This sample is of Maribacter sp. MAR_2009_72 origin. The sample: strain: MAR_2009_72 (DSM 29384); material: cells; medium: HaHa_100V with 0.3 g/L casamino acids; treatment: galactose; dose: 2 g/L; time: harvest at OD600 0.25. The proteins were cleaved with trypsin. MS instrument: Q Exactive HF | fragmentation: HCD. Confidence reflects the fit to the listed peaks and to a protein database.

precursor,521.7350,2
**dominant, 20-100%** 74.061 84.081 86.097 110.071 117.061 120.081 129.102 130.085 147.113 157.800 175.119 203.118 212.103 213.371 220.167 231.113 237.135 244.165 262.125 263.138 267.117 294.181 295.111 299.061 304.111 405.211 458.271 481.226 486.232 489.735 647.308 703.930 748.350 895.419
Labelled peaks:
y1+: 175.119
y3+: 405.211
y5+: 647.308
y6+: 748.350
y7+: 895.419
b2+: 295.111
b2-CH4SO+: 231.113
a2+: 267.117
precursor-CH4SO++: 489.735
imm T: 74.061
imm F: 120.081
Candidate: M(+15.99)FTNQTER [0.99]
Explained intensity: 38%
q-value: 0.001
From protein: DNA-directed RNA polymerase subunit beta (rpoB, A0A223V7B6)
Residues: 1-8
Observed mass: 1041.455 Da
Stretches of unproven order: N4-Q5, T6-E7